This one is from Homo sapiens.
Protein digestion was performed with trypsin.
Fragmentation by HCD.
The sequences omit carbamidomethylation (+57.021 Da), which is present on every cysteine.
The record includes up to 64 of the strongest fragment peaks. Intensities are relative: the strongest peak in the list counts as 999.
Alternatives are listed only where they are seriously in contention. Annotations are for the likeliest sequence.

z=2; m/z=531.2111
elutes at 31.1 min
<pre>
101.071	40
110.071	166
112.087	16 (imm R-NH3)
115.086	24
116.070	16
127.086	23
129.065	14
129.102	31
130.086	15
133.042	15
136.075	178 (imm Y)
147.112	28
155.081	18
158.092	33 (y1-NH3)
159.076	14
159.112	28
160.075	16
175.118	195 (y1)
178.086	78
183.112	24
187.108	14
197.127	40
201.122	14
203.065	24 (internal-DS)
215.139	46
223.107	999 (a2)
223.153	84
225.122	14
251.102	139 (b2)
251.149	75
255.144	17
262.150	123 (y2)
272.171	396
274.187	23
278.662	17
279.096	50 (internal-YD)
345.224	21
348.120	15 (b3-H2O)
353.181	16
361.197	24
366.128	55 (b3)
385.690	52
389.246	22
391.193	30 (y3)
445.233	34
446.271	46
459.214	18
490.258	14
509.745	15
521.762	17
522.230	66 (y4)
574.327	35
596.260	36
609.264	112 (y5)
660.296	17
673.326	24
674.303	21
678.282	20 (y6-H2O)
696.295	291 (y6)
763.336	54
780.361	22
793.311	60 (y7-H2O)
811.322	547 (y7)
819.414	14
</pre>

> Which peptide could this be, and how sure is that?
  SYDSSMESR, 0.99

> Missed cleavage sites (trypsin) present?
Zero.

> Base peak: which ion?
m/z 223.107 represents a2, namely the first 2 residues (SY), charge 1+, minus CO.

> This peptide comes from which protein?
Pre-mRNA-splicing factor CWC22 homolog (CWC22, Q9HCG8), residues 61 to 69.

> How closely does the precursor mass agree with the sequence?
Expected m/z 531.2138; deviation -5.2 ppm.